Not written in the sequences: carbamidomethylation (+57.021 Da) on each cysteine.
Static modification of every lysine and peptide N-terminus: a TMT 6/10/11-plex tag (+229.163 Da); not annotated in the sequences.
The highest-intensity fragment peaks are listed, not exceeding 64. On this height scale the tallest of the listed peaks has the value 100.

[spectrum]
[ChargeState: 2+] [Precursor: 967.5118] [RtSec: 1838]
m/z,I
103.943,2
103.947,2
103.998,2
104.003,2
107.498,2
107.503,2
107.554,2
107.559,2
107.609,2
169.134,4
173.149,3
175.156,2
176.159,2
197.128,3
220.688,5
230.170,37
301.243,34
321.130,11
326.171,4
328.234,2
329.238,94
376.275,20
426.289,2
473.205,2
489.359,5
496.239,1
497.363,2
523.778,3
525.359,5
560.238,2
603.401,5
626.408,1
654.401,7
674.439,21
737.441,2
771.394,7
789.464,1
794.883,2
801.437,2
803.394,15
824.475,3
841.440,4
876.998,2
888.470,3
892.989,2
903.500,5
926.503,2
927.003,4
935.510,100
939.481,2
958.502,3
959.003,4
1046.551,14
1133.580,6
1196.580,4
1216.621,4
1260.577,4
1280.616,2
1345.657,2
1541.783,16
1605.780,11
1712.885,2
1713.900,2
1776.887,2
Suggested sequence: VPVEM[+15.9949]SPCDANIK [almost certain, 99%]
Monoisotopic mass: 1933.0055 Da; Error: +1.9 ppm; Intensity explained: 86%; From protein: Riboflavin biosynthesis protein RibBA (ribBA, A0A6M4X8P4); Species: Oceanidesulfovibrio marinus
Peak annotations: 169.13 is PV-CO internal, 197.13 is PV internal, 230.17 is tag ion, 301.24 is a1, 326.17 is PVE internal, 329.24 is b1, 376.28 is y1, 426.29 is b2, 473.21 is PVEM[+15.9949] internal, 489.36 is y2, 497.36 is a3, 523.78 is y7 2+, 525.36 is b3, 560.24 is PVEM[+15.9949]S internal, 603.40 is y3, 626.41 is a4, 654.40 is b4, 674.44 is y4, 737.44 is b5-CH4SO, 771.39 is y12-CH4SO 2+, 789.46 is y5, 794.88 is y12-NH3 2+, 801.44 is b5, 803.39 is y12 2+, 824.48 is b6-CH4SO, 888.47 is b6, 935.51 is parent-CH4SO 2+, 958.50 is parent-H2O 2+, 959.00 is parent-NH3 2+, 1046.55 is y7, 1133.58 is y8, 1196.58 is b9-CH4SO, 1216.62 is y9-CH4SO, 1260.58 is b9, 1280.62 is y9, 1345.66 is y10-CH4SO, 1541.78 is y12-CH4SO, 1605.78 is y12

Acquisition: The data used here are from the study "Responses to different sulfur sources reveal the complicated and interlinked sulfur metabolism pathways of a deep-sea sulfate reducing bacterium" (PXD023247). The analysed material came from Oceanidesulfovibrio marinus. Sample details: run type: fraction series; strain: CS1; material: cells. Proteolysis: trypsin. Tandem mass spectra were obtained on Q Exactive Plus by means of HCD fragmentation.